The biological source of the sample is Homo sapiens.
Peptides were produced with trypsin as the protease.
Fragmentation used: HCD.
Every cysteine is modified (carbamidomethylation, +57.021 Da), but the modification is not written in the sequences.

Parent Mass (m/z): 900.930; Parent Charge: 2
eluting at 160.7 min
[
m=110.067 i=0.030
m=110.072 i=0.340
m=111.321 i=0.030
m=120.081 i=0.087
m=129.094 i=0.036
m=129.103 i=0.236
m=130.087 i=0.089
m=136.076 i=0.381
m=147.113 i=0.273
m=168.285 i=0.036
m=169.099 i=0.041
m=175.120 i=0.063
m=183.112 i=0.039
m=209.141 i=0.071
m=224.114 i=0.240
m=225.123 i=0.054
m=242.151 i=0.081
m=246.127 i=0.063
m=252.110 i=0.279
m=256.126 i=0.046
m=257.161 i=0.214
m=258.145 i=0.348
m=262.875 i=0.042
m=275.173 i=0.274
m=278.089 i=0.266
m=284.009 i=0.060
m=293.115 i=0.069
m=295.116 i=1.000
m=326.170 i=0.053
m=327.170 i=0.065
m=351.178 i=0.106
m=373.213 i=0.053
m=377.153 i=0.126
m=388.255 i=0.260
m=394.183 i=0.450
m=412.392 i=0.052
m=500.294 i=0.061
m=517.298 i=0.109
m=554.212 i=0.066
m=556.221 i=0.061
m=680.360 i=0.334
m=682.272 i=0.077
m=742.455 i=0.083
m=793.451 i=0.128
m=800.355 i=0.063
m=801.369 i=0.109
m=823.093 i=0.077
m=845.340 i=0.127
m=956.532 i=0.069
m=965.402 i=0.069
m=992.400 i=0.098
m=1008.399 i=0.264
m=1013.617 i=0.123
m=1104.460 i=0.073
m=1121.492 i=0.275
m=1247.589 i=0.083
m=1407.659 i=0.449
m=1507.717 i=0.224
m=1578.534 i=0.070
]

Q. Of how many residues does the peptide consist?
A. Length: 13 residues.

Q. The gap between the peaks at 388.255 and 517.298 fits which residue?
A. The residue mass of glutamate (E) is 129.043, which matches the gap of 129.043.

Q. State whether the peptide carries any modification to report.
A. Yes. Mods: carbamylation on the N-terminus.

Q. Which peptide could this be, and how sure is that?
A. [+43.0058]-NHVCQYYIYELQK
Match confidence: fairly confident, 90%

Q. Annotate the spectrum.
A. 110.072 [imm H]; 129.103 [y1-H2O]; 130.087 [y1-NH3]; 136.076 [imm Y]; 147.113 [y1]; 242.151 [int LQ]; 257.161 [y2-H2O]; 258.145 [y2-NH3]; 275.173 [y2]; 278.089 [b2-NH3]; 293.115 [int YE]; 295.116 [b2]; 377.153 [b3-NH3]; 388.255 [y3]; 394.183 [b3]; 517.298 [y4]; 554.212 [b4]; 680.360 [y5]; 682.272 [b5]; 793.451 [y6]; 845.340 [b6]; 1008.399 [b7]; 1104.460 [b8-NH3]; 1121.492 [b8]; 1407.659 [y10]

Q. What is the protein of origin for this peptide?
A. Structural maintenance of chromosomes protein 4 (SMC4, Q9NTJ3), residues 320 to 332.

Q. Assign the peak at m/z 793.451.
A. The peak at m/z 793.451 is the ion y6, which here means the last 6 residues (IYELQK), charge 1+.

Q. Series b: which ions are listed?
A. b2, b3, b4, b5, b6, b7 and b8.

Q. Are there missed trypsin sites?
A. No site was missed.